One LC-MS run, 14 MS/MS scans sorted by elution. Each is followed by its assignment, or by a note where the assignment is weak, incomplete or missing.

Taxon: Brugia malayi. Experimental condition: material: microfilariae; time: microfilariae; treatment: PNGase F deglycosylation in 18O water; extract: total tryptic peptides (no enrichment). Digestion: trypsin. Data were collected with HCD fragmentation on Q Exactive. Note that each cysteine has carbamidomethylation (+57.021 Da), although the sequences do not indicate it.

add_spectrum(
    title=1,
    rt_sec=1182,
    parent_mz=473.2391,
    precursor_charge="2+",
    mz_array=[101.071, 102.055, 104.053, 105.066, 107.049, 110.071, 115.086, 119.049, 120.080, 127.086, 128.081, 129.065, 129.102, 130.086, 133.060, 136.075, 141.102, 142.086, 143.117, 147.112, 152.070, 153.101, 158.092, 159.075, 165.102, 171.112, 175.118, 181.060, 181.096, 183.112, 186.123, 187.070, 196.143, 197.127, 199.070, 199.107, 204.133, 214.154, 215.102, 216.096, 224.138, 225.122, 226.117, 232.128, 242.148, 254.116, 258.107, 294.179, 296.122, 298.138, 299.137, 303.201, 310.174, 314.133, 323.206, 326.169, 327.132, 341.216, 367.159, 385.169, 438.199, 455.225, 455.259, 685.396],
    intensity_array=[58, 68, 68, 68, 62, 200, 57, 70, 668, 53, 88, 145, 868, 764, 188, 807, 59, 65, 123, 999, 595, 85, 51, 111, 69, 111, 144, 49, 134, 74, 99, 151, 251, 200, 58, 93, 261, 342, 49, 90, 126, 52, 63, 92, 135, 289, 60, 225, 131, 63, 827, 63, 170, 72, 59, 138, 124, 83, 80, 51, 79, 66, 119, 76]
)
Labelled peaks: none made
Putative IDs: not identified

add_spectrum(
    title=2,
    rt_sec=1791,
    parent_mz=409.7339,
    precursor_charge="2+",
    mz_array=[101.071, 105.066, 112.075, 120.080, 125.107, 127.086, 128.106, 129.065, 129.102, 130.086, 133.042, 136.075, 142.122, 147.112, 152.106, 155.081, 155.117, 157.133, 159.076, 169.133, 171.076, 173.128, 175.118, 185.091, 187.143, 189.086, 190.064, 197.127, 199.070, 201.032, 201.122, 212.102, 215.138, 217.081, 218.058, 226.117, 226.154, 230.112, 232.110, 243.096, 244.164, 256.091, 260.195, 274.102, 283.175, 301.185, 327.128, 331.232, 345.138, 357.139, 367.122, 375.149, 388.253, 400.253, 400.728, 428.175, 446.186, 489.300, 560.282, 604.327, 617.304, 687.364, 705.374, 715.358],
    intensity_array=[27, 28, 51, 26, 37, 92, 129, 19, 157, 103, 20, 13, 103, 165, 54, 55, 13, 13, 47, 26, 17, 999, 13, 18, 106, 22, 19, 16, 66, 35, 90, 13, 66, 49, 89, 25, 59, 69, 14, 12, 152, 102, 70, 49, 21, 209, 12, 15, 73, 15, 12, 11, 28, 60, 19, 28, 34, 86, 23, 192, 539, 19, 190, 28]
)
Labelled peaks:
147.112: y1
260.195: y2
331.232: y3
388.253: y4
489.300: y5
604.327: y6
705.374: y7
215.138: b2
129.102: y1-H2O
130.086: y1-NH3
687.364: y7-H2O
197.127: b2-H2O
187.143: a2
400.728: parent-H2O^2
212.102: TGA-H2O internal
230.112: TGA internal
256.091: DTG-H2O internal
274.102: DTG internal
345.138: DTGA internal
375.149: TDTG internal
Putative IDs:
1. LTDTGAIK - 99%
Mods: none
Matched intensity: 31%
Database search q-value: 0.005
Protein match: ATP synthase subunit alpha (Bm13837, A0A0K0IZ73)
Order not fixed by the main ion series: none
Probably co-isolated: SIGCVGPK [z=2] - b2 201.122, y2 244.164, y3 301.185, y4 400.253, y5 560.282, y6 617.304

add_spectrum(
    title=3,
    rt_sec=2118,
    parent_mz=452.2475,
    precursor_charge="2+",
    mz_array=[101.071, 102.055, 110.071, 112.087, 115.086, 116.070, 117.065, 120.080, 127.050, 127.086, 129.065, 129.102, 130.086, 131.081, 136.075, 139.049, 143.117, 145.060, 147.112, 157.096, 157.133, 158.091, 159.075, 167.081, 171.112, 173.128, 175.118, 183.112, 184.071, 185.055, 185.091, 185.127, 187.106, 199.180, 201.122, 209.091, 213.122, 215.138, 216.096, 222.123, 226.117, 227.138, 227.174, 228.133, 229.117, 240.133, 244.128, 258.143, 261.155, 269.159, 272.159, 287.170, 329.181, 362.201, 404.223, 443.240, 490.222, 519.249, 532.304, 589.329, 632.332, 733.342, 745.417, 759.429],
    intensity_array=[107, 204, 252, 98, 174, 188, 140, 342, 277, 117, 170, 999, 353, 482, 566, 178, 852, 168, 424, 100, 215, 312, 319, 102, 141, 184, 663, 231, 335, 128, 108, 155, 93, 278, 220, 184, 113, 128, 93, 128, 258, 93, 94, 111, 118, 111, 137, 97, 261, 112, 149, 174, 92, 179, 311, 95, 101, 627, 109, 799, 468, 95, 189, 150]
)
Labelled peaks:
175.118: y1
404.223: y3
519.249: y4
632.332: y5
745.417: y6
159.075: b2
272.159: b3
158.091: y1-NH3
131.081: a2
443.240: parent-H2O^2
101.071: immonium Q
112.087: immonium R-NH3
Putative IDs:
1. SALLDQTR - 80%

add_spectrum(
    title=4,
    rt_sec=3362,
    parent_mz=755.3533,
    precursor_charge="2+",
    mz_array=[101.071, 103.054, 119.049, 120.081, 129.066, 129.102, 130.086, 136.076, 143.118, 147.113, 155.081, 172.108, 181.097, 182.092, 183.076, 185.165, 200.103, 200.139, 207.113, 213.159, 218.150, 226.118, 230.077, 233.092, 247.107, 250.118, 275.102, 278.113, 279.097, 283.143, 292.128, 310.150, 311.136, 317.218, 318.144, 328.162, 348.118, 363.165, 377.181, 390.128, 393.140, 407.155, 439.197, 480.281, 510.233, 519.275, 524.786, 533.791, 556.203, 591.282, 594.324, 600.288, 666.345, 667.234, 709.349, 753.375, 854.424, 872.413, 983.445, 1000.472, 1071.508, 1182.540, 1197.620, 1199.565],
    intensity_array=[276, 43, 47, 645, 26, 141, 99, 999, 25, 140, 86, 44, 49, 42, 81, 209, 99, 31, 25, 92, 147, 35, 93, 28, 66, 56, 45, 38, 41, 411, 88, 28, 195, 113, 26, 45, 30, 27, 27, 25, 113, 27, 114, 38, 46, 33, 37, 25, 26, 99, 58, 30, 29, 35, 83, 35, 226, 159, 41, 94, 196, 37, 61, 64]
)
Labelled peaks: none made
Putative IDs: unidentified

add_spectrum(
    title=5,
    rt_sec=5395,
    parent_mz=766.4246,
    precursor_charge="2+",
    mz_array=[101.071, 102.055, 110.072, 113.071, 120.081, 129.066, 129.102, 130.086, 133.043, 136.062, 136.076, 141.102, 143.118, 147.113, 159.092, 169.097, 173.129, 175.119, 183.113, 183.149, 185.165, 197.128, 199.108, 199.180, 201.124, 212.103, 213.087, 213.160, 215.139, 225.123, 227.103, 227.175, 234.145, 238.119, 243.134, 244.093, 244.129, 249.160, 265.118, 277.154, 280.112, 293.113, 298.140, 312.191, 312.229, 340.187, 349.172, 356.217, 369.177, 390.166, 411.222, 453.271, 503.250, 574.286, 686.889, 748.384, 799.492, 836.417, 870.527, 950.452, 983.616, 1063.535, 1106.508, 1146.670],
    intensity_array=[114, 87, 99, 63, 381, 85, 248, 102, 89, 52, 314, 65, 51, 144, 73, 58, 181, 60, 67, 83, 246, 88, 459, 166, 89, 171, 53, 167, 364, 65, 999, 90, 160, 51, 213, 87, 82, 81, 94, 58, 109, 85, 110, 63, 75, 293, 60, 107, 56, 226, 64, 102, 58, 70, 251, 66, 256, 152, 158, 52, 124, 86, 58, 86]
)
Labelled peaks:
147.113: y1
349.172: y3
836.417: y7
950.452: y8
1063.535: y9
243.134: b2
356.217: b3
129.102: y1-H2O
130.086: y1-NH3
244.129: y2-H2O
225.123: b2-H2O
102.055: a1
215.139: a2
136.076: immonium Y
Putative IDs:
1. EILIINPNYLSDK - 90%
Mods: none
Matched intensity: 23%
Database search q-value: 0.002
Protein match: Glycine N-acyltransferase-like protein (Bm5705, A0A0I9N5B5)
Order not fixed by the main ion series: E1-I2, P7-L10, S11-D12

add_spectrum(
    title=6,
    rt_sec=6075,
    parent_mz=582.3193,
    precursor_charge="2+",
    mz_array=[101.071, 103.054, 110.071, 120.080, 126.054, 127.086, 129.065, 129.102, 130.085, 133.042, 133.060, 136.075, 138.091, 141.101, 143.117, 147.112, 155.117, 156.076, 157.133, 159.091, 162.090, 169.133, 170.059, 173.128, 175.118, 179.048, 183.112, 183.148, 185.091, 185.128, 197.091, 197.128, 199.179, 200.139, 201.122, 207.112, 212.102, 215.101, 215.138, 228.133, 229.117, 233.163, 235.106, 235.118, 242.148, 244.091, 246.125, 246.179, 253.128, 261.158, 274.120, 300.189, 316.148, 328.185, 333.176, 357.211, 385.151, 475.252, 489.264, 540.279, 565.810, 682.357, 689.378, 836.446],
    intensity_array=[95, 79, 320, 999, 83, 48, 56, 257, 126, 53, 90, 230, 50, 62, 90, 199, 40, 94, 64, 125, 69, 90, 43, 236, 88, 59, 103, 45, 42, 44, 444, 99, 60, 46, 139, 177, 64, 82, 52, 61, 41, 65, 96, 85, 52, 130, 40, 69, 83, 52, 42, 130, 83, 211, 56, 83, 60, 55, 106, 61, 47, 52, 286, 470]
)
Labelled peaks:
147.112: y1
246.179: y2
489.264: y4
689.378: y6
836.446: y7
215.101: b2
328.185: b3
475.252: b4
129.102: y1-H2O
130.085: y1-NH3
357.211: y3-NH3
197.091: b2-H2O
300.189: a3
157.133: AL-CO internal
173.128: SI-CO internal
183.112: SI-H2O internal
185.128: AL internal
200.139: QV-CO internal
201.122: SI internal
207.112: FS-CO internal
228.133: QV internal
229.117: ID internal
233.163: LF-CO internal
235.106: FS internal
244.091: DQ internal
261.158: LF internal
316.148: SID internal
101.071: immonium Q
120.080: immonium F
Putative IDs:
1. [Acetyl]-TALFSIDQVK - 90%
Mods: acetylation on the N-terminus
Matched intensity: 65%
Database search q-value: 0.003
Protein match: Dynactin subunit 4 (Bma-dnc-4, A0A0K0J5Q5)
Order not fixed by the main ion series: T1-A2, S5-I6, D7-Q8

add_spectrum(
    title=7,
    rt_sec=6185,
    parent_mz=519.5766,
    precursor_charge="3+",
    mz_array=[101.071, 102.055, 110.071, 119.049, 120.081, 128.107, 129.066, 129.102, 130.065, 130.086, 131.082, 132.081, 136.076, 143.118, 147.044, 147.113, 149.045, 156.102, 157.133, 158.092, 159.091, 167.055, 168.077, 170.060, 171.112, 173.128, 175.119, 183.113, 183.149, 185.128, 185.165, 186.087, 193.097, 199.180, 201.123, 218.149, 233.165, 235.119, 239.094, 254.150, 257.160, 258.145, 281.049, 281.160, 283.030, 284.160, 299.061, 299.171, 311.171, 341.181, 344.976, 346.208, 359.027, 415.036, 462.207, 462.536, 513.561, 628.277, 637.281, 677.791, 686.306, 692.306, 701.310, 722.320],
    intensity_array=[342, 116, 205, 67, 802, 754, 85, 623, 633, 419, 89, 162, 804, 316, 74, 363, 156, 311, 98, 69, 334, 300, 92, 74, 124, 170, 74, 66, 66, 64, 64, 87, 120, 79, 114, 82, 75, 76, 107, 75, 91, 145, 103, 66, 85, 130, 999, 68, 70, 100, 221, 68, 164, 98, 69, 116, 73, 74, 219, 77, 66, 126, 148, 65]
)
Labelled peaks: none made
Putative IDs: no peptide assigned

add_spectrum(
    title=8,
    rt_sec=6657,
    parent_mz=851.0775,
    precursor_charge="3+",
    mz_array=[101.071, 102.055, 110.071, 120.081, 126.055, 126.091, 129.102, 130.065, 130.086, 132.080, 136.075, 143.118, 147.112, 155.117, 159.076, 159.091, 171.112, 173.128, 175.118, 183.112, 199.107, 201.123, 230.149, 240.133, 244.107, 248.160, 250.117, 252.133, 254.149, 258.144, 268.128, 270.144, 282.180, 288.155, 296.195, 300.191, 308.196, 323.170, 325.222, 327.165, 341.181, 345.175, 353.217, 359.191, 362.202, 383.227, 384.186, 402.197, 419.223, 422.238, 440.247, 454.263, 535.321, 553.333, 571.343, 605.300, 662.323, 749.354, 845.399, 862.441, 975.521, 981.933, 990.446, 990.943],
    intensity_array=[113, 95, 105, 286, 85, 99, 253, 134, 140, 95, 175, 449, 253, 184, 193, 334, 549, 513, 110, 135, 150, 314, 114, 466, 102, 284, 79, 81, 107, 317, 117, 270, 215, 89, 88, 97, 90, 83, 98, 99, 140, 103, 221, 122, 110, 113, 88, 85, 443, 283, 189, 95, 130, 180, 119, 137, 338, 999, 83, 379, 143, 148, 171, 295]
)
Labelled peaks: none made
Putative IDs: no confident match

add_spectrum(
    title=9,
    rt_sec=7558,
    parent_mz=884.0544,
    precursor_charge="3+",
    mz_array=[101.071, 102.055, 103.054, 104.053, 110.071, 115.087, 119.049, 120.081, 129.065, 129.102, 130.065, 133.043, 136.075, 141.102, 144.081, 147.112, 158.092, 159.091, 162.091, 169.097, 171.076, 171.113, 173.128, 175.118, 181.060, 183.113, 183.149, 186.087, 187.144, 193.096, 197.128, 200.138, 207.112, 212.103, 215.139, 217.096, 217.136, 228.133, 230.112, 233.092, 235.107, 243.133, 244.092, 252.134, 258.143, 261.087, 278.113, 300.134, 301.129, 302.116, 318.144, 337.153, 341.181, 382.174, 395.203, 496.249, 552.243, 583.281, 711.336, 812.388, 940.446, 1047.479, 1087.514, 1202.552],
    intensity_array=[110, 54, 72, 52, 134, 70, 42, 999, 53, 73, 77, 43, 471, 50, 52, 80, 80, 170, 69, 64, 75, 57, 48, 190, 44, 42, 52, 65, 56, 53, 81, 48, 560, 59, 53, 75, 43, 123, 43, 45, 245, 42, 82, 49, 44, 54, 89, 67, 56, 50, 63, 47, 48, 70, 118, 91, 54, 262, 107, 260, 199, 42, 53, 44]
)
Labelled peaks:
175.118: y1
395.203: y3
496.249: y4
583.281: y5
711.336: y6
812.388: y7
940.446: y8
1087.514: y9
235.107: b2
382.174: b3
158.092: y1-NH3
217.096: b2-H2O
552.243: b5-H2O
207.112: a2
200.138: LN-CO internal
212.103: QT-H2O internal
228.133: LN internal
230.112: QT internal
244.092: NE internal
278.113: NY internal
101.071: immonium Q
102.055: immonium E
104.053: immonium M
120.081: immonium F
136.075: immonium Y
Putative IDs:
1. SFFSTMLNYNEDNFQTQSTGYR - 90%
Mods: none
Matched intensity: 66%
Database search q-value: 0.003
Order not fixed by the main ion series: S1-F2, S4-N13, G20-Y21

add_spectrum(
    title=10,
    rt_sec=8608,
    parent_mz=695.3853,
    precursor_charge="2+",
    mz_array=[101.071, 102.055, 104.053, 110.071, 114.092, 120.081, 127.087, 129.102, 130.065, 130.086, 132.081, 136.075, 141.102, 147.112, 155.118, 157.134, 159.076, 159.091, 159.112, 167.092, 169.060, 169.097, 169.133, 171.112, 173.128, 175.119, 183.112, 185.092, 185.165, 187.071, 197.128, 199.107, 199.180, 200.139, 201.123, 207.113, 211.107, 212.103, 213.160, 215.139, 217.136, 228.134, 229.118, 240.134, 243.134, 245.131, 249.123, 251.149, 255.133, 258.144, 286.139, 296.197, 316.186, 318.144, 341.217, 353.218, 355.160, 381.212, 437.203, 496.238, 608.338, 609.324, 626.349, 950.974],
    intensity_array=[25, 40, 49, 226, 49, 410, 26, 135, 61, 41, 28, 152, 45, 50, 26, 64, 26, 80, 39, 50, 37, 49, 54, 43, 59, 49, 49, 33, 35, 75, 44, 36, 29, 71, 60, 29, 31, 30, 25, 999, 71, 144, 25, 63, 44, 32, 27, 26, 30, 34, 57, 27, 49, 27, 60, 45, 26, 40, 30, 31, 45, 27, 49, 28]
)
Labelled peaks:
215.139: y2
316.186: y3
187.071: b2
286.139: b3
626.349: b6
197.128: y2-H2O
169.060: b2-H2O
381.212: b4-H2O
496.238: b5-NH3
608.338: b6-H2O
609.324: b6-NH3
102.055: a1
159.076: a2
258.144: a3
171.112: TP-CO internal
185.165: VI-CO internal
199.107: TP internal
200.139: IN-CO internal
213.160: VI internal
228.134: IN internal
249.123: FT internal
341.217: INL internal
437.203: TSFT internal
120.081: immonium F
Putative IDs:
1. EGVINLITSFTPV - 85%
Mods: none
Matched intensity: 54%
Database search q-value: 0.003
Order not fixed by the main ion series: E1-G2, I4-L6, I7-F10, P12-V13

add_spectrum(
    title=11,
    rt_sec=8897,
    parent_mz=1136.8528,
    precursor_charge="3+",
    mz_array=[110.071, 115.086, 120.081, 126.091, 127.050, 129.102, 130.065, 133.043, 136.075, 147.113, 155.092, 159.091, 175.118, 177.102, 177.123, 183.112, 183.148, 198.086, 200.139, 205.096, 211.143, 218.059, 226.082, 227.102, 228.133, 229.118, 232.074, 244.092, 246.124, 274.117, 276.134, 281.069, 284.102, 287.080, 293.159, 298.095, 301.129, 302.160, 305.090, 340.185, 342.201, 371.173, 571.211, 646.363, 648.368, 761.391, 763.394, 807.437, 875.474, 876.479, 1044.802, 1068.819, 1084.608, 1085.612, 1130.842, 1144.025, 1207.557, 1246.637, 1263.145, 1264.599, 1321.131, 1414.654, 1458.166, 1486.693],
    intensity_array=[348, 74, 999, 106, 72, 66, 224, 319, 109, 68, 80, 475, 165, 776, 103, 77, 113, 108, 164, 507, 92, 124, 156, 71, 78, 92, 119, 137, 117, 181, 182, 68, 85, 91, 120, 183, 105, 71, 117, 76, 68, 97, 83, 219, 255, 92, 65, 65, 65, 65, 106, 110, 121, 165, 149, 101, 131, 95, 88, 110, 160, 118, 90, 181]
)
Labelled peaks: none made
Putative IDs: unassigned

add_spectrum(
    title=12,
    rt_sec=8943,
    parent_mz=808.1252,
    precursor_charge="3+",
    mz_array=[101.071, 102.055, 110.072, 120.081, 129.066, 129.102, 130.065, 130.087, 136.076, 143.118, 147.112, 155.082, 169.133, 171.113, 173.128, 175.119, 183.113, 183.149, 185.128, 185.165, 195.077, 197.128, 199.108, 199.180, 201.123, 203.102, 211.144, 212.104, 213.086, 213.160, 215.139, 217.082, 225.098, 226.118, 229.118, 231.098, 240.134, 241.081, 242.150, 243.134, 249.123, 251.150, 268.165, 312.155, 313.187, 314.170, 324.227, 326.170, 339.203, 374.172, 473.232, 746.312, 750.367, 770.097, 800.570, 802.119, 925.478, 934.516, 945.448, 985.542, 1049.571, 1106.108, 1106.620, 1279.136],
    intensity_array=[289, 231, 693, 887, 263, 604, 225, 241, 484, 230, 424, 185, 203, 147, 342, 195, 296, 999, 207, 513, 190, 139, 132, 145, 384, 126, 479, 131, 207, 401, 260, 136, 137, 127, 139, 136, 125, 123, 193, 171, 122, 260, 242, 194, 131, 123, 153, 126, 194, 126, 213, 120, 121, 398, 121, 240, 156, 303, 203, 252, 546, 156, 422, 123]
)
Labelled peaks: none made
Putative IDs: not identified

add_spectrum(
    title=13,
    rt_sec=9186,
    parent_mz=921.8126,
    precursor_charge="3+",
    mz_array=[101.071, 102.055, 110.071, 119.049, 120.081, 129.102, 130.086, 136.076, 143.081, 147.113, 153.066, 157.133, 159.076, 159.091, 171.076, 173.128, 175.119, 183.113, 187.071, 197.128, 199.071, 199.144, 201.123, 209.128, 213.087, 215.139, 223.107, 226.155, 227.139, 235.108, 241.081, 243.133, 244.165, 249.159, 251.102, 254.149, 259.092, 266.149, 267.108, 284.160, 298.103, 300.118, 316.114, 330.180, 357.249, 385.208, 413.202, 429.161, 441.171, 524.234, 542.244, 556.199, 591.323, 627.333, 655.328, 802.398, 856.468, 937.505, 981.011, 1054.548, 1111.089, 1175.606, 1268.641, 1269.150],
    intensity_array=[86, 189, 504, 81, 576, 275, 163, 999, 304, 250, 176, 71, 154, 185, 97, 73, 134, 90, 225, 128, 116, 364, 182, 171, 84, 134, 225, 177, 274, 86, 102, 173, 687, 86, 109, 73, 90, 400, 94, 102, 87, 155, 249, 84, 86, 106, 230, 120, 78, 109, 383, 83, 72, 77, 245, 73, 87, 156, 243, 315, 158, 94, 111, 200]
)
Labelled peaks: none made
Putative IDs: no confident match

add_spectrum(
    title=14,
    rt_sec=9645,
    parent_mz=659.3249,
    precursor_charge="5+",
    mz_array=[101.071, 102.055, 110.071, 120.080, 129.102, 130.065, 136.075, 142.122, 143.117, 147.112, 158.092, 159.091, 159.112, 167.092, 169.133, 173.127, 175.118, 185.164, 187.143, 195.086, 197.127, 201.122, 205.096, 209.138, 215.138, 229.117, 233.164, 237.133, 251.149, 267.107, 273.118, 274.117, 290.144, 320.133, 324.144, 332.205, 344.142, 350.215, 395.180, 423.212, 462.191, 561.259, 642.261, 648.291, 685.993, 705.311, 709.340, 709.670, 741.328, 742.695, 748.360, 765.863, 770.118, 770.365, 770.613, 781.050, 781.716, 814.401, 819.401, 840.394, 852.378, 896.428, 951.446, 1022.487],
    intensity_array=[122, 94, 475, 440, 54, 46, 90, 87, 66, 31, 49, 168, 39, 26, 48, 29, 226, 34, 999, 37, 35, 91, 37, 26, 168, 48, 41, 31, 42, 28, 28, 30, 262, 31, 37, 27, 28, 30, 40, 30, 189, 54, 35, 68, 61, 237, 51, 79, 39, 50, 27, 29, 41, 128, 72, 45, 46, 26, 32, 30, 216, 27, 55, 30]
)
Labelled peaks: none made
Putative IDs: unidentified